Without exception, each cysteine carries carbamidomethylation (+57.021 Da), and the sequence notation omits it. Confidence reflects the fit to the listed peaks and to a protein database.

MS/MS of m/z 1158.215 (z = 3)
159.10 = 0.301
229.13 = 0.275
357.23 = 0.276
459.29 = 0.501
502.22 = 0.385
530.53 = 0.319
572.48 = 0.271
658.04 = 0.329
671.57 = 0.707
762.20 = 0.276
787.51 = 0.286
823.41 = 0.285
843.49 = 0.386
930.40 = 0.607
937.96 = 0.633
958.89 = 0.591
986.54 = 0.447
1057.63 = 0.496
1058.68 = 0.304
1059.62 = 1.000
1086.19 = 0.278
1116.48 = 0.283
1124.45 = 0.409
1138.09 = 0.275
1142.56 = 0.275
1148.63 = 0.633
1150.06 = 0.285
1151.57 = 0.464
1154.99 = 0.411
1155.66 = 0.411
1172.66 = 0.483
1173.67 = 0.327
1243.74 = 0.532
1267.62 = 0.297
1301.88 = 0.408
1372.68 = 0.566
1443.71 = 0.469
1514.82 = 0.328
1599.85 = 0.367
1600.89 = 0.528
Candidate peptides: no reliable match

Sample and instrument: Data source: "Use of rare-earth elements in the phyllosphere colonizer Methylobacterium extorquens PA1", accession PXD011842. The biological material was derived from Methylorubrum extorquens PA1. Recorded for this sample: strain: PA1; material: bacterial cells. The proteins were cleaved with trypsin. MS instrument: Orbitrap Fusion | fragmentation: HCD. Fragment tolerance: 0.5 m/z.